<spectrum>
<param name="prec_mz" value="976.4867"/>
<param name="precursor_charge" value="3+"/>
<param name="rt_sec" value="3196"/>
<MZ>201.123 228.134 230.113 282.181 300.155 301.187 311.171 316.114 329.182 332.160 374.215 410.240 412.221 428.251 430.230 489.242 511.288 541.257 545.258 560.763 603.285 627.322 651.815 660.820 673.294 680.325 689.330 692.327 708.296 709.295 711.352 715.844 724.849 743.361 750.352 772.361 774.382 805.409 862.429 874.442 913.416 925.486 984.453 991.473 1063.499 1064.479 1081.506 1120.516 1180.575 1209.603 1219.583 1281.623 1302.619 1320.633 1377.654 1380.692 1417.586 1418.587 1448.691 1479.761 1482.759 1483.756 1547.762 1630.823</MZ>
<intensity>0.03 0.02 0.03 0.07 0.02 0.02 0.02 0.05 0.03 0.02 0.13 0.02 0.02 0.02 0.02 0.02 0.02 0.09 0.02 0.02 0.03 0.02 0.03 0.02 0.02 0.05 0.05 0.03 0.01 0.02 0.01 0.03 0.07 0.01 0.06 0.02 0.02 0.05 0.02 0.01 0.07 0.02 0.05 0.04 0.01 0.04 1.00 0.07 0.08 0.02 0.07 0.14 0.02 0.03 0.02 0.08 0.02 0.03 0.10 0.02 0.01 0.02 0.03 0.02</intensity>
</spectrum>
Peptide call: KTAEDFLGEEVTGAVVTVPAYFNDAQR
Match confidence: 99%
Elemental formula: C130H199N33O44
Mass error: +1.2 ppm
Intensity explained: 88%
Source protein: Chaperone protein DnaK (dnaK, B6EKA1)
Taxon: Aliivibrio salmonicida
Annotation: 201.123 = int(VT), 228.134 = int(GAV), 230.113 = int(TGA), 300.155 = int(LGE), 301.187 = b3+, 316.114 = int(AED), 329.182 = int(VTGA), 332.160 = int(PAY), 374.215 = y3+, 412.221 = b4-H2O+, 430.230 = b4+, 489.242 = y4+, 541.257 = y9++, 545.258 = b5+, 560.763 = b10++, 603.285 = y5+, 651.815 = b12-H2O++, 660.820 = b12++, 680.325 = b13-H2O++, 689.330 = b13++, 692.327 = b6+, 708.296 = int(PAYFND), 715.844 = b14-H2O++, 724.849 = b14++, 750.352 = y6+, 774.382 = b15++, 805.409 = b7+, 862.429 = b8+, 874.442 = b17++, 913.416 = y7+, 984.453 = y8+, 991.473 = b9+, 1063.499 = y9-H2O+, 1064.479 = y9-NH3+, 1081.506 = y9+, 1120.516 = b10+, 1180.575 = y10+, 1219.583 = b11+, 1281.623 = y11+, 1302.619 = b12-H2O+, 1320.633 = b12+, 1377.654 = b13+, 1380.692 = y12+, 1448.691 = b14+, 1479.761 = y13+, 1547.762 = b15+
Probable co-eluting peptide: VASHDYVNEDTGEIIIAANQEFSLEDLANLSQAGHK/4 at m/z 975.48, with 627.322 = y6+, 673.294 = b6+, 772.361 = b7+, 925.486 = y9+, 1417.586 = b13+, 1482.759 = y14+

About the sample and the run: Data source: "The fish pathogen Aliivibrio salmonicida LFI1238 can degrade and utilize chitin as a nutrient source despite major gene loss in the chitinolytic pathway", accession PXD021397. The specimen is from Aliivibrio salmonicida LFI1238. Experimental condition: strain: LFI1238; medium: minimal medium with 1% beta-chitin as sole carbon source; time: mid-exponential phase. Cleavage enzyme: trypsin. Acquired on Q Exactive with HCD.